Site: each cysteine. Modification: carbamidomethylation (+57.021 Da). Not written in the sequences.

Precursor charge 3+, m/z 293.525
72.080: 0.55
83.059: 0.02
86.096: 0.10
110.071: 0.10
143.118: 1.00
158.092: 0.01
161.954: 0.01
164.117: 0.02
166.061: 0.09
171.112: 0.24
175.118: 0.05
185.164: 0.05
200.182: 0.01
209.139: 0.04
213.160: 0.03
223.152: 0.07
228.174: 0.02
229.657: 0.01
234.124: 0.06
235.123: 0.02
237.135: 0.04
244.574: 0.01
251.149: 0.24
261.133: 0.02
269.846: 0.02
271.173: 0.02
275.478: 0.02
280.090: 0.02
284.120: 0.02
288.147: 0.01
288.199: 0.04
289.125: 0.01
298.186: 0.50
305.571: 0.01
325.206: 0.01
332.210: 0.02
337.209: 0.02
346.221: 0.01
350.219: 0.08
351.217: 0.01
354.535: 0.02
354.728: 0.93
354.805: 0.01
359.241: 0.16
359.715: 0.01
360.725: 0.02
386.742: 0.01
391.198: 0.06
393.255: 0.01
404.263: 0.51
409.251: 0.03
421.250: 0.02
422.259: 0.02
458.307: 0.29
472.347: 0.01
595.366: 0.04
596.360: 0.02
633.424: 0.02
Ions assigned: 72.080 [imm V] | 86.096 [imm L/I] | 110.071 [imm H] | 143.118 [a2] | 158.092 [y1-NH3] | 171.112 [b2] | 175.118 [y1] | 185.164 [int. VL-CO] | 209.139 [int. HV-CO] | 213.160 [int. VL] | 223.152 [int. LH-CO] | 229.657 [y4^2] | 237.135 [int. HV] | 251.149 [int. LH] | 269.846 [y7^3] | 271.173 [y2-NH3] | 288.199 [y2] | 298.186 [y5^2] | 350.219 [int. VLH] | 354.728 [y6^2] | 359.241 [y3] | 404.263 [y7^2] | 421.250 [b4] | 458.307 [y4] | 595.366 [y5]
Shortlist:
- AVLHVALR | 0.99
Mods: none; Molecular formula: C40H71N13O9; Theoretical neutral mass: 877.5498 Da; Bonds covered: 7 of 7; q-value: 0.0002; Order not shown by the fragments: none

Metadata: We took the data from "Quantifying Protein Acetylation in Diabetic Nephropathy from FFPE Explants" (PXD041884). Sample origin: Homo sapiens. Recorded for this sample: material: kidney explant tissue (formalin-fixed paraffin-embedded); clinical group: diabetic kidney disease. The proteins underwent trypsin digestion. Acquisition: CID on 6550 iFunnel Q-TOF LC/MS.